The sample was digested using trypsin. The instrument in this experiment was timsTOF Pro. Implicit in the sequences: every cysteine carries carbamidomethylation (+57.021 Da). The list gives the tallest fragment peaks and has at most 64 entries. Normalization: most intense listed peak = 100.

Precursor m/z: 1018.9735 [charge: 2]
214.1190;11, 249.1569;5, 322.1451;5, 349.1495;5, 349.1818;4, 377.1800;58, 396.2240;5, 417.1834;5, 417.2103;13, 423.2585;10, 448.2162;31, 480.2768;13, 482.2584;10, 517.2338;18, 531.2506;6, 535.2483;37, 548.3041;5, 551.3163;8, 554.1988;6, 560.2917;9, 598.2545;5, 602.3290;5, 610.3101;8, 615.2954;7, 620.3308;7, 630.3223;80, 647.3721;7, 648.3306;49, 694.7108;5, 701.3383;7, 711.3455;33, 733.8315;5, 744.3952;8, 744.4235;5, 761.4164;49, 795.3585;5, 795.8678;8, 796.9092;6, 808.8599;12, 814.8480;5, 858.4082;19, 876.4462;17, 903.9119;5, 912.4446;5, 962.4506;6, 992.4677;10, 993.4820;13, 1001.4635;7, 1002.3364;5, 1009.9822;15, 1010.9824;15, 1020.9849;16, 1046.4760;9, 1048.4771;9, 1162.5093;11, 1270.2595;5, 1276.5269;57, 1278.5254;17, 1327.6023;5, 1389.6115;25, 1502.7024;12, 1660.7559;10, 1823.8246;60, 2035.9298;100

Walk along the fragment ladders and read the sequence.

A neutral mass of 2035.932 Da follows from the precursor at m/z 1018.9735 with charge 2+.

Series: y; read from: C-terminus; start: water plus a proton (19.018):
y? 423.2585: +404.2407 = an unread stretch
y? 480.2768: +57.0183 = G
y? 551.3163: +71.0395 = A
y? 711.3455: +160.0292 = C(+57.02)
y? 858.4082: +147.0627 = F
y? 1046.4760: +188.0678 = maybe G + M, or S + T; order not shown
y? 1276.5269: +230.0509 = perhaps D + D
y? 1389.6115: +113.0846 = L/I
y? 1502.7024: +113.0909 = L/I
y? 1660.7559: +158.0535 = maybe A + S, or G + T; order not shown
y? 1823.8246: +163.0687 = Y
Interval from the last y ion to the full peptide (MH+): 213.12 = maybe G + R, or N + V; order not shown

b series, reading in from the N-terminus, initial value a proton (1.007):
b2 214.1190: +213.1117 = maybe G + R, or N + V; order not shown
b3 377.1800: +163.0610 = Y
b4 448.2162: +71.0362 = A
b5 535.2483: +87.0321 = S
b6 648.3306: +113.0823 = L/I
b7 761.4164: +113.0858 = L/I
b8 876.4462: +115.0298 = D

Given the precursor mass, the b ion at 876.4462 and the y ion at 1046.4760 break bonds that are 115.02 apart: D

From these steps alone: <213.1117>YASLLDD<188.0678>FCAG<404.2407>. I and L are not distinguished.

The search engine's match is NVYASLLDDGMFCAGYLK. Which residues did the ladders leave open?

213.1117: NV, 213.111 by calculation
188.0678: GM, 188.062 by calculation
404.2407: YLK, 404.242 by calculation
Peptide mass: 2035.938 Da (calculated).

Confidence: 99%
Assignments:
y3 423.2585
y4 480.2768
y5 551.3163
y6 711.3455
y7 858.4082
y9 1046.4760
y11 1276.5269
y12 1389.6115
y13 1502.7024
y14 2+ 795.3585
y15 1660.7559
y16 1823.8246
b2 214.1190
b3 377.1800
b4 448.2162
b5 535.2483
b6 648.3306
b7 761.4164
b8 876.4462
y16-NH3 2+ 903.9119
b5-H2O 517.2338
b6-H2O 630.3223
b7-NH3 744.3952
b11-NH3 1162.5093
a3 349.1818